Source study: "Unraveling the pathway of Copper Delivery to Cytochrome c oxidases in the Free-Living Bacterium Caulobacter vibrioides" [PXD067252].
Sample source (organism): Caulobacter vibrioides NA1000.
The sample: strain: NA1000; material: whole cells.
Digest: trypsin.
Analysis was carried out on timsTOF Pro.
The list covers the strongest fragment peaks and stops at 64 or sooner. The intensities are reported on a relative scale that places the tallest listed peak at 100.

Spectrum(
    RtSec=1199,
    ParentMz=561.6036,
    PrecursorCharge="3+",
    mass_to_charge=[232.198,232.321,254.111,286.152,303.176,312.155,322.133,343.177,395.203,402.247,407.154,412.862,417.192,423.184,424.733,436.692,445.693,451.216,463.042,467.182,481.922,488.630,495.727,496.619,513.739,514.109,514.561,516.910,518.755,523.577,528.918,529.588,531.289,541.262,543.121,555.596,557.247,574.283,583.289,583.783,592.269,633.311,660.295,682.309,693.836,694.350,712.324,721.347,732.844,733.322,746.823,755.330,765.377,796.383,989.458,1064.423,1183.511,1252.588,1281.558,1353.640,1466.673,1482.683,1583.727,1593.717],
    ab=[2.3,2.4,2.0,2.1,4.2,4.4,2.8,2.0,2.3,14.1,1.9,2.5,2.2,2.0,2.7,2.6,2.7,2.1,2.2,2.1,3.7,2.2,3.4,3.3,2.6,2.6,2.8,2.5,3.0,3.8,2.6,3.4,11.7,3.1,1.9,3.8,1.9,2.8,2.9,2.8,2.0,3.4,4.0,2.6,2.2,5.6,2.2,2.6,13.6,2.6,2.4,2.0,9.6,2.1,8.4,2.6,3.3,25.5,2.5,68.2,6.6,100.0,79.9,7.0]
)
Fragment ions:
y(3) +AGR	303.176
y(4) +V	402.247
y(5) +E	531.289
y(6) +Y	694.350
y(7) +A	765.377
y(9) 2+ +RD	518.755
y(10) 2+ +E	583.289
y(11) +S	1252.588
y(12) +T	1353.640
y(13) +E	1482.683
y(14) +T	1583.727
b(9)	989.458
b(11) +YE	1281.558
y(3)-NH3	286.152
y(10)-H2O 2+	574.283
y(13)-H2O 2+	732.844
y(13)-NH3 2+	733.322
b(3)-H2O	312.155
b(12)-NH3 2+	682.309
precursor-H2O 3+	555.596
Assignment: VTETSERDAYEVAGR
Conf.: 99%
PTMs: none | Molecular formula: C69H111N21O28 | Calculated monoisotopic mass: 1681.7907 Da | Error: -1.1 ppm | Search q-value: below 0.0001 | Order taken from the database: R7-D8, A13-R15